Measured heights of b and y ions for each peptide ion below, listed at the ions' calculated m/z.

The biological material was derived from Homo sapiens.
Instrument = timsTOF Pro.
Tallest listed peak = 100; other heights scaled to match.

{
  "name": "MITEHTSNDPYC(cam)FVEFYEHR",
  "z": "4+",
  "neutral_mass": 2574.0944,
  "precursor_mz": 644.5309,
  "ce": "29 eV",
  "ions": [[1289.547, 23, "b11"], [1286.562, 7, "y9"], [1165.992, 37, "y18++"], [1126.532, 37, "y8"], [1126.483, 23, "b10"], [1029.431, 31, "b9"], [979.463, 28, "y7"], [931.894, 58, "y14++"], [888.378, 46, "y13++"], [880.395, 26, "y6"], [848.361, 18, "b14++"], [831.356, 50, "y12++"], [773.843, 24, "y11++"], [751.352, 55, "y5"], [725.316, 43, "y10++"], [725.292, 45, "b12++"], [645.277, 79, "b11++"], [643.785, 10, "y9++"], [604.284, 64, "y4"], [563.769, 26, "y8++"], [563.745, 61, "b10++"], [515.219, 46, "b9++"], [490.235, 56, "y7++"], [441.220, 100, "y3"], [376.180, 42, "y5++"], [312.178, 39, "y2"]]
}

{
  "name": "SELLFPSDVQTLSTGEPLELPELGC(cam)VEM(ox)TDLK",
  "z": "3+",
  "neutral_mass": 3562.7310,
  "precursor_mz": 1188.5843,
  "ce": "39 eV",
  "ions": [[1330.689, 66, "b12"], [1116.557, 9, "b10"], [1074.016, 100, "y19++"], [1068.470, 33, "y9"], [1023.492, 96, "y18++"], [1011.449, 98, "y8"], [752.349, 31, "y6"], [704.328, 60, "y12++"], [591.281, 90, "y10++"], [590.318, 64, "b5"]]
}

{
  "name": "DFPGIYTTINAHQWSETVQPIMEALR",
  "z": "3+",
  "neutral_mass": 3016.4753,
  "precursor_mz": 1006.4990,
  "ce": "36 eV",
  "ions": [[1378.197, 11, "y24++"], [1330.643, 45, "b12"], [1244.618, 59, "y21++"], [1157.635, 42, "y10"], [1095.019, 100, "b19++"], [1062.039, 5, "y18++"], [1056.587, 34, "y9"], [1030.989, 60, "b18++"], [1008.504, 69, "b9"], [1005.497, 46, "y17++"], [981.455, 54, "b17++"], [957.519, 43, "y8"], [948.475, 12, "y16++"], [930.931, 41, "b16++"], [912.957, 48, "y15++"], [895.420, 14, "b8"], [866.410, 52, "b15++"], [844.427, 35, "y14++"], [829.460, 29, "y7"], [822.894, 47, "b14++"], [794.372, 41, "b7"], [780.398, 60, "y13++"], [693.324, 17, "b6"], [579.321, 46, "y10++"], [530.261, 52, "b5"], [479.263, 70, "y8++"], [417.177, 33, "b4"], [415.234, 49, "y7++"], [360.155, 37, "b3"], [359.240, 45, "y3"], [263.103, 50, "b2"]]
}

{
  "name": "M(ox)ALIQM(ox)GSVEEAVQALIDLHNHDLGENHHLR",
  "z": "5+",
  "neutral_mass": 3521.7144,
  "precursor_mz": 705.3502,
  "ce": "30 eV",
  "ions": [[1292.586, 31, "b12"], [1221.549, 7, "b11"], [1116.075, 53, "y19++"], [1092.506, 52, "b10"], [1091.548, 6, "b20++"], [1090.539, 51, "y9"], [1066.541, 49, "y18++"], [1002.512, 59, "y17++"], [975.512, 43, "y8"], [966.993, 55, "y16++"], [963.464, 37, "b9"], [910.451, 100, "y15++"], [864.395, 54, "b8"], [862.428, 76, "y7"], [853.909, 69, "y14++"], [805.406, 78, "y6"], [796.395, 59, "y13++"], [777.363, 35, "b7"], [739.853, 57, "y12++"], [720.342, 62, "b6"], [676.364, 59, "y5"], [671.324, 84, "y11++"], [614.302, 73, "y10++"], [573.307, 48, "b5"], [545.773, 19, "y9++"], [488.260, 76, "y8++"], [445.248, 94, "b4"], [425.262, 33, "y3"], [338.686, 77, "y5++"], [332.164, 49, "b3"]]
}

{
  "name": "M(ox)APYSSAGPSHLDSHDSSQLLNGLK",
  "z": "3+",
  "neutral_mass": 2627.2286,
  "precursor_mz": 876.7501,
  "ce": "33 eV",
  "ions": [[1205.585, 40, "y23++"], [924.466, 42, "y17++"], [878.371, 100, "b9"], [724.297, 36, "b7"], [606.323, 56, "y11++"], [544.345, 42, "y5"], [479.196, 53, "b4"], [219.080, 46, "b2"]]
}

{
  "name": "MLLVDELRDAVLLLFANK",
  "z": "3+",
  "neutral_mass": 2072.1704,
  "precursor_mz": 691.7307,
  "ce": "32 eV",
  "ions": [[1368.755, 3, "b12"], [1255.672, 1, "b11"], [1156.603, 5, "b10"], [1103.646, 1, "y10"], [1085.566, 3, "b9"], [988.619, 5, "y9"], [971.572, 10, "y17++"], [970.539, 1, "b8"], [964.040, 2, "b17++"], [917.582, 5, "y8"], [915.030, 100, "y16++"], [907.018, 2, "b16++"], [871.500, 2, "b15++"], [858.488, 74, "y15++"], [818.513, 18, "y7"], [814.438, 2, "b7"], [808.954, 15, "y14++"], [797.965, 6, "b14++"], [751.440, 6, "y13++"], [741.423, 5, "b13++"], [705.429, 15, "y6"], [701.354, 3, "b6"], [686.919, 3, "y12++"], [684.881, 5, "b12++"], [630.377, 2, "y11++"], [628.339, 8, "b11++"], [592.345, 16, "y5"], [578.805, 14, "b10++"], [572.311, 3, "b5"], [543.287, 6, "b9++"], [485.773, 3, "b8++"], [479.261, 31, "y4"], [459.295, 4, "y8++"], [457.284, 4, "b4"], [409.760, 7, "y7++"], [358.216, 19, "b3"], [353.218, 5, "y6++"], [332.193, 21, "y3"], [261.156, 9, "y2"], [245.132, 29, "b2"]]
}